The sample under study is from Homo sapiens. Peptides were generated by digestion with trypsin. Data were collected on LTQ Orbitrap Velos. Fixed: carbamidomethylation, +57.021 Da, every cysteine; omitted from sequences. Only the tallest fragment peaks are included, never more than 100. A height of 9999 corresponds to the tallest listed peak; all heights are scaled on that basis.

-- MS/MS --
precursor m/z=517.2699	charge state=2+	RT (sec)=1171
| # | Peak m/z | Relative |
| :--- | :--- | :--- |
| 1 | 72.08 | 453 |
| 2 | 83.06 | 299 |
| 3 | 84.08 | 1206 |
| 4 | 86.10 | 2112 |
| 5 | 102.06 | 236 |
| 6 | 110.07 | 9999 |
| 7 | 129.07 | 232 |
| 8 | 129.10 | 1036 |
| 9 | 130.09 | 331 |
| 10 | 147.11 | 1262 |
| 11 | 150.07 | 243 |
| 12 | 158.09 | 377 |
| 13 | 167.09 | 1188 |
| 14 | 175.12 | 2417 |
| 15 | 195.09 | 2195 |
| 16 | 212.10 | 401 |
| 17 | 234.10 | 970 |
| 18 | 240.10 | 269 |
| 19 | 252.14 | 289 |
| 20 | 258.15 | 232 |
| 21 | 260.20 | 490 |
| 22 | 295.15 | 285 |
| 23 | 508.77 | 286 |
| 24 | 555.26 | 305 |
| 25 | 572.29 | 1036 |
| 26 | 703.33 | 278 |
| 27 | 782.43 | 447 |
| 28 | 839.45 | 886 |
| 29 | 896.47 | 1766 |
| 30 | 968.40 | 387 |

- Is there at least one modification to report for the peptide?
  None.

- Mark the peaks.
  86.10 is immonium L/I; 110.07 is immonium H; 158.09 is y1-NH3; 167.09 is a2; 175.12 is y1; 195.09 is b2; 212.10 is GGP internal; 234.10 is b3-H2O; 295.15 is y2-NH3; 555.26 is y4-NH3; 572.29 is y4; 782.43 is y6; 839.45 is y7; 896.47 is y8

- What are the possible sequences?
  1. HGGPLPYHR 0.99